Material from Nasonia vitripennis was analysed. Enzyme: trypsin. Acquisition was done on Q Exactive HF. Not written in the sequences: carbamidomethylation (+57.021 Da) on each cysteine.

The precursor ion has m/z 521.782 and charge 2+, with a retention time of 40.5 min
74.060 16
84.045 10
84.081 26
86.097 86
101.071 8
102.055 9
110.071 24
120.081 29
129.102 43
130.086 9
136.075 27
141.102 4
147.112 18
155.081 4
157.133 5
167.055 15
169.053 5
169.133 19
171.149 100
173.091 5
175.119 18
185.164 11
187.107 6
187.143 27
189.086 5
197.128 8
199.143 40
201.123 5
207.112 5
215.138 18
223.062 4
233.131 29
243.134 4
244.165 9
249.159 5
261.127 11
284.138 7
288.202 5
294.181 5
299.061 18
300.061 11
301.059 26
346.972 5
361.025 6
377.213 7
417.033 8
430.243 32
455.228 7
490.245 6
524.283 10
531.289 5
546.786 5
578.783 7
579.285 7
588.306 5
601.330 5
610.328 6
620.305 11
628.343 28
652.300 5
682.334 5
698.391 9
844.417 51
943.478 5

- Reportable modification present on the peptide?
  Negative.

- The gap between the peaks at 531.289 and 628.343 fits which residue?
  The peaks are 97.054 apart, matching proline (P) with residue mass 97.053.

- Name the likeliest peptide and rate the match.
  VVSEPTPWK
ID confidence: 99%
Competing matches: n/a

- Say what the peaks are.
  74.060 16 imm(T)
84.045 10 imm(E-H2O)
84.081 26 imm(K-NH3)
86.097 86 n/a
101.071 8 n/a
102.055 9 imm(E)
110.071 24 n/a
120.081 29 n/a
129.102 43 y1-H2O
130.086 9 y1-NH3
136.075 27 n/a
141.102 4 n/a
147.112 18 y1
155.081 4 n/a
157.133 5 n/a
167.055 15 n/a
169.053 5 n/a
169.133 19 n/a
171.149 100 a2
173.091 5 n/a
175.119 18 n/a
185.164 11 n/a
187.107 6 n/a
187.143 27 n/a
189.086 5 n/a
197.128 8 n/a
199.143 40 b2
201.123 5 n/a
207.112 5 n/a
215.138 18 n/a
223.062 4 n/a
233.131 29 n/a
243.134 4 n/a
244.165 9 n/a
249.159 5 n/a
261.127 11 n/a
284.138 7 n/a
288.202 5 n/a
294.181 5 n/a
299.061 18 n/a
300.061 11 n/a
301.059 26 n/a
346.972 5 n/a
361.025 6 n/a
377.213 7 n/a
417.033 8 n/a
430.243 32 y3
455.228 7 n/a
490.245 6 n/a
524.283 10 n/a
531.289 5 y4
546.786 5 n/a
578.783 7 n/a
579.285 7 n/a
588.306 5 n/a
601.330 5 n/a
610.328 6 y5-H2O
620.305 11 n/a
628.343 28 y5
652.300 5 n/a
682.334 5 n/a
698.391 9 n/a
844.417 51 y7
943.478 5 y8

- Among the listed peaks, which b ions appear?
  b2.

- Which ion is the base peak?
  The annotation at m/z 171.149 is a2, which stands for the first 2 residues (VV), charge 1+, minus CO.

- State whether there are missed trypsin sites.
  The peptide contains none.

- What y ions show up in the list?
  y1, y3, y4, y5, y7 and y8.